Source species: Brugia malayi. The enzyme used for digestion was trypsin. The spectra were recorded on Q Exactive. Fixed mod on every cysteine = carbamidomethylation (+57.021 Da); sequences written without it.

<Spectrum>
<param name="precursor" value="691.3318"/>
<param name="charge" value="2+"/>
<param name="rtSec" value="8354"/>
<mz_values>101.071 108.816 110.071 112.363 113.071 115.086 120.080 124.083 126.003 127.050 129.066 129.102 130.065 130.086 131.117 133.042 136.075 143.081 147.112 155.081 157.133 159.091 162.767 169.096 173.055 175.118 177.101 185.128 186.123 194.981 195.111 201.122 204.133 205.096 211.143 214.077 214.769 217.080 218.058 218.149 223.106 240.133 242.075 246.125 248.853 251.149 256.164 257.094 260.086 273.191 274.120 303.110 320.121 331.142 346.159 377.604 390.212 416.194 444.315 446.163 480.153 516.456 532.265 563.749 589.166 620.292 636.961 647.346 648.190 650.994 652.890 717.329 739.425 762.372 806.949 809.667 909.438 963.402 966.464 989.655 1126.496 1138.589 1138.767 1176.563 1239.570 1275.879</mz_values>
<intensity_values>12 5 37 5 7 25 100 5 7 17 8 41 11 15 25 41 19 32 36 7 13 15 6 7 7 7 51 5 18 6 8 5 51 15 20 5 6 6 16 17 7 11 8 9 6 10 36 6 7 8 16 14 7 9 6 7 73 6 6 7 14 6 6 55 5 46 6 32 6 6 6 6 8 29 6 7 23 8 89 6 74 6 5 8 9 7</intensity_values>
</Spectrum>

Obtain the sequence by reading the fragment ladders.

The precursor sits at m/z 691.3318 with charge 2+, so the neutral mass is 1380.649 Da.

Reading the y ions from the C-terminus, with water plus a proton (19.018) as the start:
y1 147.112: +128.094 = K
y2 204.133: +57.021 = G
y3 390.212: +186.079 = W
y ion 647.346: +257.134 = a gap (could be A + W, or E + K, or R + T, in either order)
y ion 762.372: +115.026 = D
y ion 909.438: +147.066 = F
y ion 966.464: +57.026 = G
y ion 1126.496: +160.032 = C(+57.02)
y ion 1239.570: +113.074 = L/I
What remains between the final y ion and the whole peptide (MH+)? 142.09 = possibly A + A

From the N-terminus, the b series, with one proton (1.007) as its origin:
b2 143.081: +142.074 = possibly A + A
b3 256.164: +113.083 = L/I
b4 416.194: +160.030 = C(+57.02)

Together the steps give [gap 142.074]LCGFD[gap 257.134]WGK, with each open stretch written as its mass. L stands for leucine or isoleucine, which have the same mass.

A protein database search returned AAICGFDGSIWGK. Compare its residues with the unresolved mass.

AA accounts for the 142.074 gap (calc. 142.074).
GSI accounts for the 257.134 gap (calc. 257.138).
Peptide mass: 1380.650 Da (calculated).

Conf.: 99%
Matched peaks:
- 115.086: a_2
- 120.080: immonium F
- 129.102: y_1-H2O
- 130.086: y_1-NH3
- 133.042: immonium C(cam)
- 143.081: b_2
- 147.112: y_1
- 157.133: int. AI-CO
- 159.091: immonium W
- 173.055: int. DG
- 177.101: int. GF-CO
- 185.128: int. AI
- 186.123: y_2-H2O
- 201.122: int. SI
- 204.133: y_2
- 205.096: int. GF
- 218.058: int. CG
- 242.075: int. DGS-H2O
- 246.125: int. IC-CO
- 256.164: b_3
- 260.086: int. DGS
- 274.120: int. IC
- 320.121: int. GFD
- 331.142: int. ICG
- 390.212: y_3
- 416.194: b_4
- 480.153: int. CGFD
- 563.749: y_10^2
- 647.346: y_6
- 762.372: y_7
- 909.438: y_8
- 966.464: y_9
- 1126.496: y_10
- 1239.570: y_11